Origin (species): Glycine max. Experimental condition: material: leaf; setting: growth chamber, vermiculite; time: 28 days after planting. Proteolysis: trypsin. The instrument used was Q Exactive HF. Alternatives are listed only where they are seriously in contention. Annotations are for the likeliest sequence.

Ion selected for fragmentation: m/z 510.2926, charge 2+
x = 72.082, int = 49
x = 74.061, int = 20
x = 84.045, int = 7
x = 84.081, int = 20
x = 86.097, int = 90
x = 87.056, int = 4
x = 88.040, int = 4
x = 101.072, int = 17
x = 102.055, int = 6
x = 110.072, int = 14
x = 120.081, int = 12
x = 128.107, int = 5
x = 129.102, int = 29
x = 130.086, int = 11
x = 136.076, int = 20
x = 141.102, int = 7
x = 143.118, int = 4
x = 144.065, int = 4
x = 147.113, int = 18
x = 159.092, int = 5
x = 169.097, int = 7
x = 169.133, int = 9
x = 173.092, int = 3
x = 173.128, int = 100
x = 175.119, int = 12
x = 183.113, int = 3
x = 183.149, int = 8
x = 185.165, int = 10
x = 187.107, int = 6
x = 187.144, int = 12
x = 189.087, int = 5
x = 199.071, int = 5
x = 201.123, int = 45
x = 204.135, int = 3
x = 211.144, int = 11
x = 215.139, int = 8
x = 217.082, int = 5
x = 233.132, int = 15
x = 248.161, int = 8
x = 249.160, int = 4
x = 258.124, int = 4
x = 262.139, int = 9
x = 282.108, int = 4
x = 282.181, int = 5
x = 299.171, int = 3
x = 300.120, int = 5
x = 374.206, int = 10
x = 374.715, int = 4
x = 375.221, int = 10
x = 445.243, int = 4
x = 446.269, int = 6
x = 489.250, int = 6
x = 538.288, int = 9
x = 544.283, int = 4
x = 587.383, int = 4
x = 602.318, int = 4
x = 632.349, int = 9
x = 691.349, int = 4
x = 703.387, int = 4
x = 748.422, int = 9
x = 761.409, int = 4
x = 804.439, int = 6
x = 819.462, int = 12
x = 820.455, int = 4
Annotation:
m/z 72.08: immonium V
m/z 74.06: a1
m/z 84.08: immonium K-NH3
m/z 86.10: immonium L/I
m/z 88.04: immonium D
m/z 129.10: y1-H2O
m/z 130.09: y1-NH3
m/z 136.08: immonium Y
m/z 141.10: internal AP-CO
m/z 147.11: y1
m/z 169.10: internal AP
m/z 173.13: a2
m/z 183.11: b2-H2O
m/z 183.15: internal PL-CO
m/z 201.12: b2
m/z 211.14: internal PL
m/z 262.14: y2
m/z 282.18: internal APL
m/z 374.21: internal PLY
m/z 374.72: y6^2+
m/z 375.22: y3
m/z 445.24: internal APLY
m/z 538.29: y4
m/z 602.32: internal PLYLD
m/z 748.42: y6
m/z 819.46: y7
Likeliest peptide: TVAPLYLDK
How sure: 99%
Molecular formula: C48H78N10O14; Theoretical neutral mass: 1018.5699 Da; Precursor error: +0.7 ppm; Bond coverage: 6 of 8; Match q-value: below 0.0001; Residues the ladder does not order: T1-V2, P4-L5